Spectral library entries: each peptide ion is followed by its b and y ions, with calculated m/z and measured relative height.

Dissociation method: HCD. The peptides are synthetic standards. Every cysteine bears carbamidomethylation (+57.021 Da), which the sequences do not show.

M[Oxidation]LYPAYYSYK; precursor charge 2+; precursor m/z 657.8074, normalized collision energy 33
147.113 [10] [y(1)],
261.127 [69] [b(2)],
310.176 [19] [y(2)],
362.171 [1] [y(5)++],
397.208 [25] [y(3)],
424.190 [59] [b(3)],
446.216 [12] [y(7)++],
527.748 [2] [y(8)++],
560.271 [25] [y(4)],
592.280 [1] [b(5)],
723.335 [21] [y(5)],
755.343 [1] [b(6)],
794.372 [14] [y(6)],
891.425 [100] [y(7)],
1054.488 [29] [y(8)],
1167.572 [2] [y(9)]

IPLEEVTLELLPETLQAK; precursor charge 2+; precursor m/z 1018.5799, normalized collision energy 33
147.113 [7] [y(1)],
211.144 [33] [b(2)],
218.150 [12] [y(2)],
324.228 [9] [b(3)],
346.208 [12] [y(3)],
459.293 [7] [y(4)],
560.340 [14] [y(5)],
582.313 [29] [b(5)],
681.382 [19] [b(6)],
782.429 [12] [b(7)],
786.436 [100] [y(7)],
899.520 [29] [y(8)],
1012.604 [23] [y(9)],
1024.556 [21] [b(9)],
1137.640 [22] [b(10)],
1141.646 [25] [y(10)],
1254.730 [24] [y(11)],
1355.778 [33] [y(12)],
1454.846 [8] [y(13)]

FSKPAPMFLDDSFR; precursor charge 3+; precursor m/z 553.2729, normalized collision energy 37
175.119 [21] [y(1)],
230.631 [1] [b(4)++],
235.108 [7] [b(2)],
266.150 [6] [b(5)++],
314.676 [30] [b(6)++],
322.187 [7] [y(2)],
363.203 [3] [b(3)],
376.682 [1] [y(6)++],
380.197 [2] [b(7)++],
409.219 [66] [y(3)],
453.731 [1] [b(8)++],
460.255 [4] [b(4)],
510.273 [2] [b(9)++],
524.246 [59] [y(4)],
531.293 [13] [b(5)],
564.263 [3] [y(9)++],
628.345 [2] [b(6)],
639.273 [100] [y(5)],
648.308 [1] [y(11)++],
712.356 [1] [y(12)++],
752.357 [55] [y(6)],
759.386 [22] [b(7)],
899.426 [33] [y(7)],
906.454 [6] [b(8)],
1030.466 [6] [y(8)],
1127.519 [4] [y(9)],
1198.556 [1] [y(10)],
1295.609 [2] [y(11)]

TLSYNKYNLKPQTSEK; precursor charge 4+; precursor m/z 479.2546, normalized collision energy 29
147.113 [4] [y(1)],
215.139 [14] [b(2)],
302.171 [1] [b(3)],
345.177 [9] [y(6)++],
363.187 [1] [y(3)],
409.224 [2] [b(10)+++],
409.224 [2] [y(7)++],
464.235 [3] [y(4)],
483.928 [5] [y(12)+++],
484.261 [3] [b(12)+++],
522.788 [4] [y(9)++],
538.282 [11] [y(13)+++],
567.293 [100] [y(14)+++],
592.294 [1] [y(5)],
604.320 [11] [y(10)++],
604.988 [7] [y(15)+++],
668.367 [8] [y(11)++],
689.346 [41] [y(6)],
725.388 [19] [y(12)++],
725.888 [10] [b(12)++],
806.920 [2] [y(13)++],
817.441 [2] [y(7)],
850.436 [1] [y(14)++],
930.525 [1] [y(8)],
1044.568 [2] [y(9)]

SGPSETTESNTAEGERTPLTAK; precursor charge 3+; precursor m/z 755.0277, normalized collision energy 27
145.061 [3] [b(2)],
147.113 [4] [y(1)],
242.114 [5] [b(3)],
319.198 [4] [y(3)],
329.146 [4] [b(4)],
458.188 [9] [b(5)],
694.362 [5] [y(13)++],
737.878 [23] [y(14)++],
802.400 [33] [y(15)++],
852.924 [56] [y(16)++],
903.447 [100] [y(17)++],
967.969 [32] [y(18)++],
1011.485 [35] [y(19)++],
1060.011 [7] [y(20)++]

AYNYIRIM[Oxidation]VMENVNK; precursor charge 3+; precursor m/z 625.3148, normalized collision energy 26
147.113 [3] [y(1)],
235.108 [6] [b(2)],
261.156 [2] [y(2)],
349.151 [3] [b(3)],
391.203 [1] [b(6)++],
417.213 [1] [y(7)++],
474.267 [1] [y(4)],
512.214 [2] [b(4)],
603.310 [4] [y(5)],
625.323 [100] [y(10)++],
681.865 [10] [y(11)++],
734.350 [2] [y(6)],
763.397 [11] [y(12)++],
781.399 [1] [b(6)],
807.394 [1] [b(13)++],
820.418 [33] [y(13)++],
833.419 [1] [y(7)],
901.950 [2] [y(14)++]

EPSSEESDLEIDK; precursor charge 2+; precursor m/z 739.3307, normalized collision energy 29
147.113 [21] [y(1)],
227.103 [6] [b(2)],
262.140 [67] [y(2)],
314.135 [2] [b(3)],
375.224 [48] [y(3)],
401.167 [3] [b(4)],
504.266 [39] [y(4)],
582.767 [5] [y(10)++],
626.283 [5] [y(11)++],
674.809 [32] [y(12)++],
732.377 [24] [y(6)],
819.409 [90] [y(7)],
861.311 [2] [b(8)],
948.452 [100] [y(8)],
974.395 [2] [b(9)],
1077.495 [42] [y(9)],
1103.438 [3] [b(10)],
1164.527 [25] [y(10)],
1251.559 [33] [y(11)]

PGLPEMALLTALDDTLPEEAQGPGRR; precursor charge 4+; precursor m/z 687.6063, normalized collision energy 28
130.085 [8] [y(3)+++],
155.081 [18] [b(2)],
175.119 [9] [y(1)],
268.166 [24] [b(3)],
494.261 [18] [b(5)],
548.778 [35] [y(10)++],
605.320 [11] [y(11)++],
609.306 [6] [y(17)+++],
625.301 [18] [b(6)],
655.844 [34] [y(12)++],
696.339 [48] [b(7)],
713.358 [48] [y(13)++],
770.871 [98] [y(14)++],
809.423 [50] [b(8)],
827.413 [90] [y(15)++],
827.420 [90] [y(23)+++],
862.932 [70] [y(16)++],
913.456 [100] [y(17)++],
922.507 [19] [b(9)],
969.998 [25] [y(18)++]

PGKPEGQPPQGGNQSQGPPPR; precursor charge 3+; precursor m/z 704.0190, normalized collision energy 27
155.081 [1] [b(2)],
175.119 [1] [y(1)],
233.642 [2] [y(4)++],
272.172 [3] [y(2)],
283.176 [11] [b(3)],
347.680 [2] [b(7)++],
369.224 [4] [y(3)],
380.229 [1] [b(4)],
396.206 [8] [b(8)++],
433.728 [1] [y(8)++],
444.732 [3] [b(9)++],
466.277 [12] [y(4)],
508.762 [6] [b(10)++],
509.272 [5] [b(5)],
523.299 [21] [y(5)],
547.771 [2] [y(11)++],
565.783 [1] [b(12)++],
566.293 [3] [b(6)],
622.805 [5] [b(13)++],
651.357 [10] [y(6)],
660.326 [11] [y(13)++],
686.834 [6] [b(14)++],
694.352 [45] [b(7)],
708.853 [100] [y(14)++],
730.350 [2] [b(15)++],
738.389 [18] [y(7)],
791.405 [5] [b(8)],
794.379 [4] [b(16)++],
822.890 [4] [b(17)++],
866.448 [5] [y(8)],
914.440 [6] [y(18)++],
980.491 [4] [y(9)],
1006.998 [2] [y(20)++],
1016.516 [3] [b(10)],
1037.512 [4] [y(10)],
1073.537 [2] [b(11)],
1094.534 [15] [y(11)],
1130.559 [2] [b(12)],
1222.592 [3] [y(12)],
1244.602 [1] [b(13)],
1319.645 [4] [y(13)],
1416.698 [2] [y(14)],
1459.692 [1] [b(15)],
1644.772 [1] [b(17)]

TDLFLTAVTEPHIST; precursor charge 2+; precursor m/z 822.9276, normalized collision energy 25
120.066 [3] [y(1)],
207.098 [2] [y(2)],
217.082 [14] [b(2)],
320.182 [1] [y(3)],
330.166 [66] [b(3)],
457.241 [7] [y(4)],
477.234 [53] [b(4)],
554.293 [94] [y(5)],
584.814 [2] [y(11)++],
590.318 [41] [b(5)],
658.348 [3] [y(12)++],
683.336 [33] [y(6)],
691.366 [20] [b(6)],
714.890 [3] [y(13)++],
719.882 [2] [b(13)++],
762.403 [23] [b(7)],
763.398 [24] [b(14)++],
784.384 [78] [y(7)],
861.472 [23] [b(8)],
883.452 [66] [y(8)],
954.489 [63] [y(9)],
962.519 [14] [b(9)],
1055.537 [100] [y(10)],
1091.562 [3] [b(10)],
1168.621 [43] [y(11)],
1315.689 [15] [y(12)],
1428.773 [2] [y(13)],
1525.790 [1] [b(14)]

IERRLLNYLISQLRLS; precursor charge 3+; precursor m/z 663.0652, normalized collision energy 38
106.050 [19] [y(1)],
278.172 [22] [b(4)++],
375.235 [9] [y(3)],
391.256 [10] [b(6)++],
448.277 [21] [b(7)++],
488.319 [14] [y(4)],
529.809 [25] [b(8)++],
555.336 [11] [b(4)],
586.351 [48] [b(9)++],
616.378 [17] [y(5)],
642.893 [29] [b(10)++],
686.409 [28] [b(11)++],
703.410 [100] [y(6)],
750.438 [39] [b(12)++],
806.980 [14] [b(13)++],
816.494 [84] [y(7)],
929.578 [47] [y(8)],
1092.641 [12] [y(9)],
1206.684 [8] [y(10)]

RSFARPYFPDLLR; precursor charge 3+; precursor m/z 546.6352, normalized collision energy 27
175.119 [29] [y(1)],
288.203 [1] [y(2)],
307.187 [5] [y(5)++],
309.677 [30] [b(5)++],
380.721 [1] [y(6)++],
391.209 [1] [b(3)],
401.287 [53] [y(3)],
439.735 [2] [b(7)++],
462.253 [2] [y(7)++],
510.779 [4] [y(8)++],
513.269 [6] [b(8)++],
613.367 [18] [y(5)],
618.347 [2] [b(5)],
619.309 [100] [b(10)++],
675.851 [20] [b(11)++],
697.883 [4] [y(11)++],
732.393 [29] [b(12)++],
741.399 [16] [y(12)++],
760.435 [4] [y(6)],
1020.551 [13] [y(8)]

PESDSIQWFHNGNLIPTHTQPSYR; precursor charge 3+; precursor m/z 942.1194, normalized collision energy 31
175.119 [4] [y(1)],
227.103 [22] [b(2)],
314.135 [8] [b(3)],
338.182 [1] [y(2)],
425.214 [1] [y(3)],
429.162 [16] [b(4)],
444.720 [11] [y(7)++],
495.244 [4] [y(8)++],
516.194 [8] [b(5)],
522.267 [18] [y(4)],
543.770 [37] [y(9)++],
600.312 [4] [y(10)++],
614.275 [1] [b(10)++],
629.278 [4] [b(6)],
650.326 [8] [y(5)],
671.297 [2] [b(11)++],
699.807 [1] [b(12)++],
742.386 [1] [y(13)++],
751.373 [15] [y(6)],
756.829 [23] [b(13)++],
757.336 [24] [b(7)],
813.371 [17] [b(14)++],
867.937 [8] [y(15)++],
869.913 [3] [b(15)++],
888.432 [7] [y(7)],
941.471 [5] [y(16)++],
943.416 [3] [b(8)],
989.480 [5] [y(8)],
1034.511 [5] [y(17)++],
1086.533 [100] [y(9)],
1098.540 [3] [y(18)++],
1152.046 [1] [b(20)++],
1155.082 [1] [y(19)++],
1198.598 [3] [y(20)++],
1199.617 [9] [y(10)],
1227.543 [3] [b(10)],
1256.112 [1] [y(21)++],
1299.628 [5] [y(22)++],
1312.701 [2] [y(11)],
1341.586 [1] [b(11)],
1364.149 [2] [y(23)++],
1426.744 [1] [y(12)],
1483.765 [3] [y(13)],
1597.808 [3] [y(14)],
1625.734 [3] [b(14)],
1734.867 [1] [y(15)],
1738.818 [4] [b(15)]